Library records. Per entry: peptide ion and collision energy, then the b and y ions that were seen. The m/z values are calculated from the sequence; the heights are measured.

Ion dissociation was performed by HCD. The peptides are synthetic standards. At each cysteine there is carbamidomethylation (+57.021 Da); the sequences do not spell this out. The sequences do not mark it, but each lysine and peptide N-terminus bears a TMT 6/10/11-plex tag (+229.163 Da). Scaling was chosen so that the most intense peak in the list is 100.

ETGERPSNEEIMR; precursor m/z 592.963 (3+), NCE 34
175.119	75	y1
401.716	75	b5 2+
615.302	25	b9 2+
646.325	25	b4
679.823	100	b10 2+
709.838	25	y12 2+
736.365	50	b11 2+
801.885	25	b12 2+
975.456	25	y8

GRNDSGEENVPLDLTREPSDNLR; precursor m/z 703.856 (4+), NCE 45
175.119	78	y1
222.150	19	b2 2+
279.172	10	b3 2+
287.192	8	b1
288.203	8	y2
336.685	66	b4 2+
380.201	6	b5 2+
402.246	72	y3
408.712	7	b6 2+
443.293	4	b2
473.233	41	b7 2+
517.273	5	y4
537.754	55	b8 2+
544.278	6	y9 2+
557.336	6	b3
594.776	100	b9 2+
600.820	19	y10 2+
604.305	8	y5
623.322	3	y16 3+
644.310	13	b10 2+
658.334	6	y11 2+
672.363	15	b4
685.343	3	y18 3+
701.358	56	y6
714.876	4	y12 2+
759.395	3	b5
763.402	13	y13 2+
806.892	5	b13 2+
816.416	6	b6
830.400	16	y7
945.459	12	b7
1027.511	13	y18 2+
1074.501	12	b8
1188.544	26	b9

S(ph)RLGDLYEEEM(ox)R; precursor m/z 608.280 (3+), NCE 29
175.119	52	y1
277.138	17	b2 2+
322.154	39	y2
333.681	6	b3 2+
397.169	8	b1
419.705	100	b5 2+
436.676	6	y6 2+
451.197	11	y3
476.247	20	b6 2+
557.778	18	b7 2+
580.240	18	y4
622.300	28	b8 2+
686.821	26	b9 2+
709.282	21	y5
751.342	27	b10 2+
872.345	8	y6
985.430	20	y7

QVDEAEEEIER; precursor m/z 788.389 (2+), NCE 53
175.119	100	y1
304.162	12	y2
358.229	69	b1
417.246	12	y3
457.297	15	b2
546.288	5	y4
572.324	46	b3
675.331	3	y5
701.367	29	b4
772.404	13	b5
875.411	2	y7
901.446	7	b6
1004.453	1	y8
1030.489	2	b7

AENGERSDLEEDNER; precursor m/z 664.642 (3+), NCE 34
175.119	47	y1
301.207	6	b1
418.204	59	y3
430.250	18	b2
443.733	18	b6 2+
533.231	18	y4
544.293	6	b3
544.762	100	b8 2+
601.314	18	b4
631.784	18	y10 2+
662.274	18	y5
665.825	29	b10 2+
730.357	35	b5
781.838	18	y13 2+
787.860	82	b12 2+
791.317	18	y6
844.882	18	b13 2+
904.401	29	y7
909.403	24	b14 2+
1106.460	6	y9

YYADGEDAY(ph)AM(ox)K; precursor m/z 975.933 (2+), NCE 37
376.276	61	y1
393.234	88	b1
523.311	4	y2
556.297	54	b2
594.348	5	y3
627.334	27	b3
742.361	100	b4
799.382	11	b5
908.415	9	y5
928.425	19	b6
1023.442	3	y6
1043.452	44	b7
1114.489	14	b8
1209.506	4	y8
1357.519	7	b9